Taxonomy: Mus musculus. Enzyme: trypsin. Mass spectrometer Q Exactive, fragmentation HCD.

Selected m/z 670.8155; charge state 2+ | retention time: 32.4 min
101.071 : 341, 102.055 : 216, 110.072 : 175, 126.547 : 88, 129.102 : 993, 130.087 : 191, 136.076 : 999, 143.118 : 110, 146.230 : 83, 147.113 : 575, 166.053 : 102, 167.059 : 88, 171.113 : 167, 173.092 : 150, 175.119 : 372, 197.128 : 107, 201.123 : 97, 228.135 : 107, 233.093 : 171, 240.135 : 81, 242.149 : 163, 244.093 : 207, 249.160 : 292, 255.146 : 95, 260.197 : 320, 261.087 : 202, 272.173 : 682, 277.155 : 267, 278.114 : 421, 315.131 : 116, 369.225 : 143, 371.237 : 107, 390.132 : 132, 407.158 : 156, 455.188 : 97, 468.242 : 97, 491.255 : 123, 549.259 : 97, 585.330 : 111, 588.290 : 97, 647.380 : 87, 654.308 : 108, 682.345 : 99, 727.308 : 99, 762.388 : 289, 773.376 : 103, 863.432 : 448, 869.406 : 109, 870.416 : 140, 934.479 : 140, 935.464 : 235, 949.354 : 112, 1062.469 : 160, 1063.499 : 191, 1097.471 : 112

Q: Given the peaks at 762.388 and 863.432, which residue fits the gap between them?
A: gap=101.044; residue=threonine (T); residue mass=101.048

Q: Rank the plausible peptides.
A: YNEATGGNYVPR
Certainty: 0.99

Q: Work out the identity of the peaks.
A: imm. E 102.055, imm. Y 136.076, y1 175.119, y2-NH3 255.146, b2-NH3 261.087, y2 272.173, b2 278.114, int(NEA) 315.131, y3 371.237, b3-NH3 390.132, b3 407.158, y7 762.388, y8 863.432, y9 934.479, y10 1063.499

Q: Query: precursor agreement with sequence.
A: Calculation gives m/z 670.8151, hence an error of +0.6 ppm.